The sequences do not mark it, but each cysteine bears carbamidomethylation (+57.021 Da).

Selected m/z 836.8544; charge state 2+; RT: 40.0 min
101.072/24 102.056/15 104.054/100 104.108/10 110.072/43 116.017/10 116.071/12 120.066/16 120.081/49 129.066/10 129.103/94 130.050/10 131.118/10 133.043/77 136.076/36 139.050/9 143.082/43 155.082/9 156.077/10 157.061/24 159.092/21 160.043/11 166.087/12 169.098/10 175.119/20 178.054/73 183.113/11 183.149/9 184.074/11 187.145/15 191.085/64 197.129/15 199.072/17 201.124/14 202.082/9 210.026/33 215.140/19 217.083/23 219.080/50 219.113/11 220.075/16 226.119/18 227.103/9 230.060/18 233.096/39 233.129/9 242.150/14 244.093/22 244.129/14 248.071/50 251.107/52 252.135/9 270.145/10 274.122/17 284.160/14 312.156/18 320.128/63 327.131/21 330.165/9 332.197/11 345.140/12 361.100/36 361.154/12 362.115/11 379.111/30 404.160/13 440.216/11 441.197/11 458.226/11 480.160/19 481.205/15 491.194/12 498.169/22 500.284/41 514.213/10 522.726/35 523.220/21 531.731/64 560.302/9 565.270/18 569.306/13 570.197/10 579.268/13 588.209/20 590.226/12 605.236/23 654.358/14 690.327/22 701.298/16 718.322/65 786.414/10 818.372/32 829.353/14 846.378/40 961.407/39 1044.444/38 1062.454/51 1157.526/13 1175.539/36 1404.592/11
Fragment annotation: 120.066 (y1 +T); 251.107 (y2 +M); 498.169 (y4 +CS); 244.129 (b2 +KD); 404.160 (b3 +C); 491.194 (b4 +S); 605.236 (b5 +N); 718.322 (b6 +I); 846.378 (b7 +Q); 961.407 (b8 +D); 481.205 (b8^2); 1062.454 (b9 +T); 531.731 (b9^2); 1175.539 (b10 +L); 102.056 (y1-H2O); 233.096 (y2-H2O); 320.128 (y3-H2O); 480.160 (y4-H2O); 226.119 (b2-H2O); 227.103 (b2-NH3); 588.209 (b5-NH3); 701.298 (b6-NH3); 829.353 (b7-NH3); 1044.444 (b9-H2O); 522.726 (b9-H2O^2); 523.220 (b9-NH3^2); 1157.526 (b10-H2O); 579.268 (b10-H2O^2); 1404.592 (b12-H2O); 690.327 (a6); 312.156 (internal DTL-H2O); 327.131 (internal QDT-H2O); 330.165 (internal DTL); 345.140 (internal QDT); 361.100 (internal CSM-H2O); 361.154 (internal LCS); 362.115 (internal CSN); 379.111 (internal CSM); 458.226 (internal IQDT); 101.072 (Imm-Q); 104.054 (Imm-M); 133.043 (Imm-C(cam))
ID: KDCSNIQDTLCSMT - confident
PTMs: only the fixed ones | Precursor mass error: +2.4 ppm | Share of listed intensity explained: 50% | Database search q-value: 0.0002 | Neutral mass: 1671.694 Da

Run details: Biological source: Macrostomum lignano. The peptides come from proteins digested with Lys-N. Tandem mass spectra were obtained on Q Exactive by means of HCD fragmentation.